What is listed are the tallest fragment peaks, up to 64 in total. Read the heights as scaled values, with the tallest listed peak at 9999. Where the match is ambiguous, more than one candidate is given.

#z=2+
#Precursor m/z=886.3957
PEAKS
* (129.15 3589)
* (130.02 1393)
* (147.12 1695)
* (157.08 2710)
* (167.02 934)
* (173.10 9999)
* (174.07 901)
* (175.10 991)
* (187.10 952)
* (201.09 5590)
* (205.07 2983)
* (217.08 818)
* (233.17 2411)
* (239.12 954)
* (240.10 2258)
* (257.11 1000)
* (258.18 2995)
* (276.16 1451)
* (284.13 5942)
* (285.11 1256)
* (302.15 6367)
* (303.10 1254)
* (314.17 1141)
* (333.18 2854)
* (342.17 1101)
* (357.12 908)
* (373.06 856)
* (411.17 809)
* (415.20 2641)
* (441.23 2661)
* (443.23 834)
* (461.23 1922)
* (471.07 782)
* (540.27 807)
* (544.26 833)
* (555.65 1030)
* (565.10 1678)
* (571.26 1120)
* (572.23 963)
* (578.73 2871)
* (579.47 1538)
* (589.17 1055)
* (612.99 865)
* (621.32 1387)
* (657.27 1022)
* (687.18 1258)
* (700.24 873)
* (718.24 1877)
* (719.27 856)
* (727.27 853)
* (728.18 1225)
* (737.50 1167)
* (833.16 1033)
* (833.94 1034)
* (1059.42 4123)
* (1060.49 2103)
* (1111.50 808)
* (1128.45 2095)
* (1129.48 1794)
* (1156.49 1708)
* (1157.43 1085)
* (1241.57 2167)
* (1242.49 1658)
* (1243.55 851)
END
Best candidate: TVTMIS(ph)PEDEQKGEK
Match probability: 0.99
Chemical formula: C70H119N18O31PS | Monoisotopic mass: 1770.7747 Da | Explained intensity: 54% | Cleavages seen: 9 of 14 | Protein match: Uncharacterized protein KIAA0513 (Kiaa0513, Q8R0A7) | Residues: 270-284
Peak labels:
147.12 → y1+ +K
276.16 → y2+ +E
333.18 → y3+ +G
461.23 → y4+ +K
589.17 → y5+ +Q
718.24 → y6+ +E
1059.42 → y9+ +PED
201.09 → b2+ +TV
302.15 → b3+ +T
129.15 → y1-H2O+
443.23 → y4-H2O+
571.26 → y5-H2O+
1128.45 → y10-H3PO4+
1241.57 → y11-H3PO4+
621.32 → y11-H3PO4++
737.50 → y13-H3PO4++
284.13 → b3-H2O+
415.20 → b4-H2O+
173.10 → a2+
719.27 → y6+ isotope
1060.49 → y9+ isotope
1129.48 → y10-H3PO4+ isotope
1242.49 → y11-H3PO4+ isotope

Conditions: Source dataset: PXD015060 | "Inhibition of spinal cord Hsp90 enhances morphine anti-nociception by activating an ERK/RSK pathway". Source species: Mus musculus. Sample details: material: spinal cord lysate; extract: SDS-PAGE gel slice, in-gel trypsin digest. Mass spectrometer used: Orbitrap Fusion Lumos. Low-resolution MS/MS; allow 0.5 m/z on fragment masses.